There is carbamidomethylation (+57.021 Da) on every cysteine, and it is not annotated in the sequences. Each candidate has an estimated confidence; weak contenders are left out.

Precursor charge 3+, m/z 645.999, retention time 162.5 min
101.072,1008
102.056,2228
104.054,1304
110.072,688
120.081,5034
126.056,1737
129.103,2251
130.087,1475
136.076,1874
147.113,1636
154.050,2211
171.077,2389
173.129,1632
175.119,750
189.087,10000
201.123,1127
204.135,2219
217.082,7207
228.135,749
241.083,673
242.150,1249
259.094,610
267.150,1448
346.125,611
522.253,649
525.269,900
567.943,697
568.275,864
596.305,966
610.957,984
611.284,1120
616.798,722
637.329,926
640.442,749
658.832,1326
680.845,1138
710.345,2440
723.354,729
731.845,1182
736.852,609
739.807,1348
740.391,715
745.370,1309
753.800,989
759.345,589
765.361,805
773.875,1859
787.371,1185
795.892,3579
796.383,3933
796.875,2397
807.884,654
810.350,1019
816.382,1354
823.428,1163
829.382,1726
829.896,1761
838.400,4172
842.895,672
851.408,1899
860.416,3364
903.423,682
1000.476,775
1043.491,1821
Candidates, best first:
- LQLQQEMELLNAYQSK, probability 90%
Chemical formula: C84H138N22O28S
Matched intensity: 19%
Cleavages seen: 8 of 15
Measured neutral mass: 1934.975 Da
Assignments: immonium Q (101.072); immonium E (102.056); immonium M (104.054); y1-H2O (129.103); y1-NH3 (130.087); immonium Y (136.076); y1 (147.113); b2 (242.150); y4 (525.269); y5 (596.305); y6 (710.345); b6 (740.391); y7 (823.428); b8 (1000.476)

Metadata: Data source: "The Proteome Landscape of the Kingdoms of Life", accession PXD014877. Experimental condition: organism: Gallus gallus; fraction: high-pH fraction 7. Protein digestion was performed with trypsin. Mass spectrometer Q Exactive, fragmentation HCD.